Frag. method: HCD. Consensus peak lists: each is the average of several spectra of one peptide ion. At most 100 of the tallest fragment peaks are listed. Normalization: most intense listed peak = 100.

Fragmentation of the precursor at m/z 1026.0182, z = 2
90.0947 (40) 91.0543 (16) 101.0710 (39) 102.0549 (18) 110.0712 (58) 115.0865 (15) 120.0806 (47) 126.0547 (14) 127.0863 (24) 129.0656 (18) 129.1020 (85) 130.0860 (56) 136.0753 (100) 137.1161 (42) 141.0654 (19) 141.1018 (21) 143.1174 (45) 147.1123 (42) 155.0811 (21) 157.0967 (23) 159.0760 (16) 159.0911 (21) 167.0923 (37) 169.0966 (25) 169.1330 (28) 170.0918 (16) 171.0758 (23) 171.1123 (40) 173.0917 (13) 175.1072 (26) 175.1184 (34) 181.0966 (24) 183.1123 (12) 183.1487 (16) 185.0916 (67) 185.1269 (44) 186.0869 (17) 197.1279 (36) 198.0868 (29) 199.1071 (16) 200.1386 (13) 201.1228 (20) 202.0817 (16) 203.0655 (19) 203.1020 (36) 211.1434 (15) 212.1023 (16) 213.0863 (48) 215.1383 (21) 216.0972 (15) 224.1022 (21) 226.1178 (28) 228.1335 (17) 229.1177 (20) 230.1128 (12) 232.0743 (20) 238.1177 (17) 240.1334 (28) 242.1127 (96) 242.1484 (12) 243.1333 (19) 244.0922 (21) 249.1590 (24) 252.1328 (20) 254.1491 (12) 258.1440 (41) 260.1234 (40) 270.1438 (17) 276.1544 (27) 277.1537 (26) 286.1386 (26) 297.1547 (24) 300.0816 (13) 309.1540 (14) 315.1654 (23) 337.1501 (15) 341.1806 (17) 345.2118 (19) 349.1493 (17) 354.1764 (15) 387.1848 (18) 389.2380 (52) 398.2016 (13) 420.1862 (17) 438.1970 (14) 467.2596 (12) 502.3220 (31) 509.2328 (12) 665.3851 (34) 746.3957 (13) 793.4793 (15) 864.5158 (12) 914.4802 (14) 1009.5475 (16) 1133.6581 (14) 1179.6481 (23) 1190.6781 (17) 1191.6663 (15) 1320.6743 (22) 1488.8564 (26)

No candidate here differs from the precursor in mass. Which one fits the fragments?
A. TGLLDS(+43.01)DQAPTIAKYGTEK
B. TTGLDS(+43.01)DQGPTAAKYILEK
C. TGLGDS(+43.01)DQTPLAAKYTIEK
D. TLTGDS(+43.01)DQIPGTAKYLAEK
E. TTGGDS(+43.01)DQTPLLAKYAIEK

B
b and y ions matched to peaks: 3 for A, 11 for B, 5 for C, 4 for D and 5 for E.

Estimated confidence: high
Assigned peaks: [(101.07, "Imm-Q"), (102.05, "Imm-E"), (129.10, "y1-H2O"), (130.09, "y1-NH3"), (136.08, "Imm-Y"), (147.11, "y1"), (175.11, "a2"), (185.09, "b2-H2O"), (203.10, "b2"), (242.11, "b3-H2O"), (252.13, "int PTA-H2O"), (258.14, "y2-H2O"), (260.12, "b3"), (270.14, "int PTA"), (276.15, "y2"), (286.14, "int GLD"), (341.18, "int PTAA"), (387.18, "int TGLD"), (389.24, "y3"), (502.32, "y4"), (665.39, "y5"), (793.48, "y6"), (864.52, "y7"), (1133.66, "y10"), (1190.68, "y11"), (1191.67, "y11 iso1")]